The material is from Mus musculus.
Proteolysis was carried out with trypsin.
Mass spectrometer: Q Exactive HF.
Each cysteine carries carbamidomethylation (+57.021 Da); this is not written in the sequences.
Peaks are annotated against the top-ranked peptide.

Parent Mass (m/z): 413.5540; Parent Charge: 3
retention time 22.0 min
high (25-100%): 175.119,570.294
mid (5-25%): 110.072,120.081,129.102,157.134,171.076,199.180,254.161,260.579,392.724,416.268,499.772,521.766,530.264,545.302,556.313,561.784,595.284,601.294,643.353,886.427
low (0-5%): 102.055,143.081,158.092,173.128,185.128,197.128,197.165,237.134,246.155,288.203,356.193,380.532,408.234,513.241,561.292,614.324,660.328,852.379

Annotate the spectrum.
570.294 → y9++
175.119 → y1
254.161 → int PR
886.427 → y7
545.302 → y4
595.284 → int PRPEN[Deamidated]
561.784 → y9-NH3++
521.766 → y8++
197.128 → b2
288.203 → y2
561.292 → y9-H2O++
660.328 → y5
102.055 → imm. E
380.532 → y9+++
158.092 → y1-NH3

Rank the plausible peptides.
VPRPEN[Deamidated]EQLR (0.98)